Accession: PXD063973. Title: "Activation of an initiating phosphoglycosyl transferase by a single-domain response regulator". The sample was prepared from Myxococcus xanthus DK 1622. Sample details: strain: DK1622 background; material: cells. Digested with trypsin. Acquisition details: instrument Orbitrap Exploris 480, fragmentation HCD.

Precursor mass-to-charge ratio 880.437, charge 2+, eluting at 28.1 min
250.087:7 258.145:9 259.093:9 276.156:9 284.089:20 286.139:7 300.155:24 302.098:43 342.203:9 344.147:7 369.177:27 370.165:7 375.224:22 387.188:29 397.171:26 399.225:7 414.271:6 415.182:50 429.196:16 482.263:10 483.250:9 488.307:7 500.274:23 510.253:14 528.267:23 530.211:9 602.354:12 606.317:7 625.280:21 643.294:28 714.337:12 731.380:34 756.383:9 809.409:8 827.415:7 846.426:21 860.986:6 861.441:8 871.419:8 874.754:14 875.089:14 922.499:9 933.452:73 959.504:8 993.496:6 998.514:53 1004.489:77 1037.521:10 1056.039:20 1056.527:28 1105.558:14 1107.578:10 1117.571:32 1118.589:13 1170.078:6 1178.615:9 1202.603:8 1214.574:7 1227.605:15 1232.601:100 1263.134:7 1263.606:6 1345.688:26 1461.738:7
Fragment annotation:
276.156: y2
375.224: y3
488.307: y4
602.354: y5
846.426: y7
933.452: y8
1004.489: y9
1117.571: y10
1232.601: y11
1345.688: y12
302.098: b3
415.182: b4
528.267: b5
643.294: b6
756.383: b7
827.415: b8
258.145: y2-H2O
284.089: b3-H2O
397.171: b4-H2O
510.253: b5-H2O
625.280: b6-H2O
809.409: b8-H2O
387.188: a4
500.274: a5
286.139: int. GDL
300.155: int. DLA
342.203: int. DLI
399.225: int. GDLI
Peptide: EGDLIDLASN(+0.98)ENIVEK
Certainty: strong
Alternatives: EGDLIDLASNEN(+0.98)IVEK (very weak)
Same sequence; the site is what is uncertain.
Elemental formula: C74H122N18O31
Calculated mass: 1758.8523 Da
Intensity explained: 62%
Bonds covered: 11 of 15
Measured neutral mass: 1758.859 Da